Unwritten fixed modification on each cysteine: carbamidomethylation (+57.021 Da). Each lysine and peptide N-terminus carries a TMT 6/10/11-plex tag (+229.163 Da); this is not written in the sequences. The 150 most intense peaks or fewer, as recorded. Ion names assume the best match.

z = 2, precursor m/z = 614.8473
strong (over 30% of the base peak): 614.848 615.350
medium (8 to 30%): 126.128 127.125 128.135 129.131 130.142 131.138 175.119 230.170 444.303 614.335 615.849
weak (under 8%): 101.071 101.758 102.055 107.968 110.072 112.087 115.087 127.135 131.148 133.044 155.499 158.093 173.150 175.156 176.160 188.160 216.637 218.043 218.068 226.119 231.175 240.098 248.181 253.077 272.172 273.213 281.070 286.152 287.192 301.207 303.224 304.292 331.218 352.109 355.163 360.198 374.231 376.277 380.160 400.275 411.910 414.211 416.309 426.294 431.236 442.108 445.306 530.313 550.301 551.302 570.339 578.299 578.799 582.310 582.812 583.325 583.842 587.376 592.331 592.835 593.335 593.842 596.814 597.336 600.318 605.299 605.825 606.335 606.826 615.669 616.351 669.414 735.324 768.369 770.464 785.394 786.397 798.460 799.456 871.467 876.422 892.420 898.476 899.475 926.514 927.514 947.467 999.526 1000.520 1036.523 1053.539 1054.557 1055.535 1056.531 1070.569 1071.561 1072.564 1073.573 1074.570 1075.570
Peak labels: Q immonium 101.07 | E immonium 102.06 | R-NH3 immonium 112.09 | tag reporter 126.13 | tag reporter 127.13 | tag reporter 127.14 | tag reporter 128.14 | tag reporter 129.13 | tag reporter 130.14 | tag reporter 131.14 | tag reporter 131.15 | y1-NH3 158.09 | y1 175.12 | tag ion 230.17 | tag ion isotope 231.18 | y2-NH3 286.15 | a1 303.22 | b1 331.22 | internal PQE 355.16 | y3-NH3 414.21 | a2 416.31 | b2-H2O 426.29 | y3 431.24 | b2 444.30 | b2 isotope 445.31 | precursor-NH3²⁺ 606.34 | precursor²⁺ 614.85 | precursor²⁺ isotope 615.35 | precursor²⁺ 2nd isotope 615.85 | precursor²⁺ 3rd isotope 616.35 | b4 669.41 | y6-NH3 768.37 | a5 770.46 | y6 785.39 | y6 isotope 786.40 | b5 798.46 | y7 898.48 | y7 isotope 899.48 | b6 926.51 | b6 isotope 927.51
Hits:
  TLPQEQQR | 99%
Modified residues: only the fixed ones | Elemental formula: C49[13C]4H90N15[15N]O17 | Theoretical neutral mass: 1227.6774 Da | Bonds covered: 6 of 7 | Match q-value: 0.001 | Neutral mass: 1227.680 Da

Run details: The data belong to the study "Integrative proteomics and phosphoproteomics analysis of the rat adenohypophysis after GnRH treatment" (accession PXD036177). Source organism: Rattus norvegicus. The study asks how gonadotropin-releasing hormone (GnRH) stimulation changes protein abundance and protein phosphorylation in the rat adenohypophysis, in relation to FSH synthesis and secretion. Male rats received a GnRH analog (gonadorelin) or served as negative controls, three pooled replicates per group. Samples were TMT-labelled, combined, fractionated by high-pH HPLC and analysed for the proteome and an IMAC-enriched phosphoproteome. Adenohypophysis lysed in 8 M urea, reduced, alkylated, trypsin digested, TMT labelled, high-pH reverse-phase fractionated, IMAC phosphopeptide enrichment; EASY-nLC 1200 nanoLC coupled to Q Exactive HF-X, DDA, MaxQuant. Experimental condition: material: adenohypophysis; multiplexed conditions: negative control and GnRH (gonadorelin) treated. Protein digestion was performed with trypsin. The experiment used HCD for fragmentation.